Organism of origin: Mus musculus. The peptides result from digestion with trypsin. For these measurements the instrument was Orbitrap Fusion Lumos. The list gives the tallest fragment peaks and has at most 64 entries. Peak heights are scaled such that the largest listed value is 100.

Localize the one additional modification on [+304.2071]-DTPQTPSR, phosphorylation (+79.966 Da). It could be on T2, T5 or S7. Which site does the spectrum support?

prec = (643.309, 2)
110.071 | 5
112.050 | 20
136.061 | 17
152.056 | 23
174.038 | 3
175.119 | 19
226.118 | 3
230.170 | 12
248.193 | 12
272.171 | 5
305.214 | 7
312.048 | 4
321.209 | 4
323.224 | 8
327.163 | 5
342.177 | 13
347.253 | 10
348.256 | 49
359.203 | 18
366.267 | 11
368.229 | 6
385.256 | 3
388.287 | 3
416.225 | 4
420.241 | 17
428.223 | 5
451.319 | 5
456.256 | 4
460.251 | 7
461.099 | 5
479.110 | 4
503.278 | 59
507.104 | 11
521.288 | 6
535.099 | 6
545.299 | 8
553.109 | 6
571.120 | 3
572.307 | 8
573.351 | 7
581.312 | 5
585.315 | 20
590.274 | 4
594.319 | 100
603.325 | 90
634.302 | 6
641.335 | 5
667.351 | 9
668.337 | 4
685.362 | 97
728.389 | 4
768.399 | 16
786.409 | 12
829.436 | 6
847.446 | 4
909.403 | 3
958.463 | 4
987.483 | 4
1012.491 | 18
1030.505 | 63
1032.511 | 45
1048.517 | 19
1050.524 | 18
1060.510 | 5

The peptide is [+304.2071]-DT[+79.9663]PQTPSR, with the modification on T2. Evidence: y4 at 460.251 and y6 at 685.362. Fits T2. Does not fit T5. There is a fit between y3 at 359.203, y4 at 460.251 and y6 at 685.362 and T2, and none between y3 at 359.203, y4 at 460.251 and y6 at 685.362 and S7.

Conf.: confident, 99%
Interpreted peaks:
precursor-H3PO4 2+	594.319
y6	685.362
b2-H3PO4	503.278
y1	175.119
y3	359.203
b1	420.241
y7-H3PO4	768.399
y3-NH3	342.177
y6-H2O	667.351
whole tag	305.214
y4	460.251
precursor-H2O 2+	634.302
b5-H3PO4	829.436
internal-PQT	327.163
y6-NH3	668.337
b4-H3PO4	728.389
b5-H2O	909.403